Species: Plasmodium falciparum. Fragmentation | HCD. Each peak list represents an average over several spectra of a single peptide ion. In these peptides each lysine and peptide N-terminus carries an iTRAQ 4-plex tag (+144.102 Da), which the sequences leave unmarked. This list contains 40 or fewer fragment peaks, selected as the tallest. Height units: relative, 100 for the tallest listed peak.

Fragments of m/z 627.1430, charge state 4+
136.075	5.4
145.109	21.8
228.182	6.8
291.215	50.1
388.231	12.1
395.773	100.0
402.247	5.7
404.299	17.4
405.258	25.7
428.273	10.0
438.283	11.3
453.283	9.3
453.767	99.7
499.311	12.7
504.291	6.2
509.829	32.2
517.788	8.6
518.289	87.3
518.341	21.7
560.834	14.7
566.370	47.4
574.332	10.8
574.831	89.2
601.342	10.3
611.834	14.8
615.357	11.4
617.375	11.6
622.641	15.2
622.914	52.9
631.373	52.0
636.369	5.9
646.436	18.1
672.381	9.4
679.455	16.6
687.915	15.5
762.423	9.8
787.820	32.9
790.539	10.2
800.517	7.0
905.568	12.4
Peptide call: FLNKDELILLIDKLNK (99%)
Modified residues: only the fixed ones; Monoisotopic mass: 2504.5429 Da; Matched intensity: 78%; Cleavages seen: 11 of 15; Order taken from the database: F1-L2, N3-D5, L14-N15
Interpreted peaks: 145.109 (whole tag); 291.215 (y1); 388.231 (y2-NH3); 395.773 (y4^2+); 405.258 (b2); 453.283 (y5^2+); 453.767 (b5^2+); 509.829 (y6^2+); 518.289 (b6^2+); 518.341 (y3); 566.370 (y7^2+); 574.831 (b7^2+); 615.357 (LNKD internal); 622.641 (parent-H2O^4+); 622.914 (y8^2+); 631.373 (b8^2+); 679.455 (y9^2+); 687.915 (b9^2+); 790.539 (y4); 800.517 (y11^2+); 905.568 (y5)